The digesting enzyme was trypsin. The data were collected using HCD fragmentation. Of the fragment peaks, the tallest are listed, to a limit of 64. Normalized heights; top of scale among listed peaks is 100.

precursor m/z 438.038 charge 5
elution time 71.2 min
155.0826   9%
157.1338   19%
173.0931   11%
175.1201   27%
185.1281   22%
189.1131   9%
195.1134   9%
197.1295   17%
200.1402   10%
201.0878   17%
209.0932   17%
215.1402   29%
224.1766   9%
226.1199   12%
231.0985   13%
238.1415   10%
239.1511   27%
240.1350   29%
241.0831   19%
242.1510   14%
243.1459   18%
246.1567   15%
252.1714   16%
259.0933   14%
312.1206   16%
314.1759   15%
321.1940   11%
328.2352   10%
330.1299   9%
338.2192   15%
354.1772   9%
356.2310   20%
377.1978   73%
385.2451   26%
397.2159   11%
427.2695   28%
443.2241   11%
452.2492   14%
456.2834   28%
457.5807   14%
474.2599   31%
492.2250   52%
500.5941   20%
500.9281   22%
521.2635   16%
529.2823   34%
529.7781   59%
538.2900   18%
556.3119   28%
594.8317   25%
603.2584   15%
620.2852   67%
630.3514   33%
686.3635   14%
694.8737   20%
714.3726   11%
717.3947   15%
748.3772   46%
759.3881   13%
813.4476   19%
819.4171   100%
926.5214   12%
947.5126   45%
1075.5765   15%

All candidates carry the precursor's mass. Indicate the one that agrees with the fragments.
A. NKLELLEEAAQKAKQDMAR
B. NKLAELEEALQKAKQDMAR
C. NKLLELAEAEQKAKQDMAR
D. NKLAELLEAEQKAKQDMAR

Chosen: B (NKLAELEEALQKAKQDMAR). Matched ions (b and y): 14 for A, 19 for B, 14 for C and 16 for D.

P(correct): 0.99
Matched peaks:
m/z 157.1338: int. LA-CO
m/z 173.0931: int. AE-CO
m/z 175.1201: y1
m/z 185.1281: int. LA
m/z 200.1402: int. KA
m/z 201.0878: int. AE
m/z 226.1199: b2-NH3
m/z 231.0985: int. EE-CO
m/z 241.0831: int. EE-H2O
m/z 242.1510: int. LQ
m/z 243.1459: b2
m/z 246.1567: y2
m/z 259.0933: int. EE
m/z 312.1206: int. EEA-H2O
m/z 328.2352: a3
m/z 330.1299: int. EEA
m/z 338.2192: b3-H2O
m/z 356.2310: b3
m/z 377.1978: y3
m/z 427.2695: b4
m/z 443.2241: int. AKQD
m/z 474.2599: y8 2+
m/z 492.2250: y4
m/z 529.2823: y9-H2O 2+
m/z 529.7781: y9-NH3 2+
m/z 538.2900: y9 2+
m/z 556.3119: b5
m/z 594.8317: y10 2+
m/z 603.2584: y5-NH3
m/z 620.2852: y5
m/z 630.3514: y11 2+
m/z 686.3635: y12-NH3 2+
m/z 694.8737: y12 2+
m/z 748.3772: y6
m/z 759.3881: y13 2+
m/z 819.4171: y7
m/z 947.5126: y8
m/z 1075.5765: y9